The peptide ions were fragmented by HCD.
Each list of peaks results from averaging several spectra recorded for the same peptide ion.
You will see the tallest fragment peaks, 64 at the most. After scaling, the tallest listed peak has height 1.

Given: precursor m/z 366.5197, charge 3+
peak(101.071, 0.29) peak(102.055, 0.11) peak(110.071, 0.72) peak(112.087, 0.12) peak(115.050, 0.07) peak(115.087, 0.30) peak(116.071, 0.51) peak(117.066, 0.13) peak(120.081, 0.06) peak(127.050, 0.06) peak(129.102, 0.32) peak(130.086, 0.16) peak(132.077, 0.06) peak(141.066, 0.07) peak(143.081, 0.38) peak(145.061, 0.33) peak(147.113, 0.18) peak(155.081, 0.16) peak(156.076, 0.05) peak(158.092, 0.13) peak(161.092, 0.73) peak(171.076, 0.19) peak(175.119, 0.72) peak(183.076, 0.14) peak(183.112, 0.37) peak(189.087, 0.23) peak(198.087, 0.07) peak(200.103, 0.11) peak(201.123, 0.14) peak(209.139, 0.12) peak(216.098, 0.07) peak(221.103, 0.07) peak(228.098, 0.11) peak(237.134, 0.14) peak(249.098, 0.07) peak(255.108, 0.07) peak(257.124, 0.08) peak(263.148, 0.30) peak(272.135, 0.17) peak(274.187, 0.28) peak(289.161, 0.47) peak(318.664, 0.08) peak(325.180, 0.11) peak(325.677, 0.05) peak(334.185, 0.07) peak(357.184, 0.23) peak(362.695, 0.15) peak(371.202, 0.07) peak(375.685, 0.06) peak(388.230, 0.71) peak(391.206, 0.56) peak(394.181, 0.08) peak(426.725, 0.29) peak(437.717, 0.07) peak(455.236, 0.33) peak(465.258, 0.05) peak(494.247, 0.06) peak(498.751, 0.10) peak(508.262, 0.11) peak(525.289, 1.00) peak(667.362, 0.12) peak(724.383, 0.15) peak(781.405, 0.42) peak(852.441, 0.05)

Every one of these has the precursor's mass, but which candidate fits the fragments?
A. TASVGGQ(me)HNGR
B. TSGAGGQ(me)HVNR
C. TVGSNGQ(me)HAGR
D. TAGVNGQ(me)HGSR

The answer is TSGAGGQ(me)HVNR, option B.

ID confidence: firm, 99%
Peak identities:
* 110.071 = imm. H
* 112.087 = imm. R-NH3
* 115.050 = internal-GG
* 117.066 = internal-SG-CO
* 127.050 = internal-SG-H2O
* 145.061 = internal-SG
* 158.092 = y1-NH3
* 161.092 = a2
* 171.076 = b2-H2O
* 175.119 = y1
* 189.087 = b2
* 198.087 = internal-SGA-H2O
* 200.103 = internal-GQ(me)
* 209.139 = internal-HV-CO
* 216.098 = internal-SGA
* 228.098 = b3-H2O
* 237.134 = internal-HV
* 257.124 = internal-GGQ(me)
* 263.148 = y4^2
* 272.135 = y2-NH3
* 289.161 = y2
* 334.185 = y5^2
* 362.695 = y6^2
* 371.202 = y3-NH3
* 388.230 = y3
* 391.206 = y7^2
* 394.181 = internal-GGQ(me)H
* 426.725 = y8^2
* 455.236 = y9^2
* 498.751 = y10^2
* 508.262 = y4-NH3
* 525.289 = y4
* 667.362 = y5
* 724.383 = y6
* 781.405 = y7
* 852.441 = y8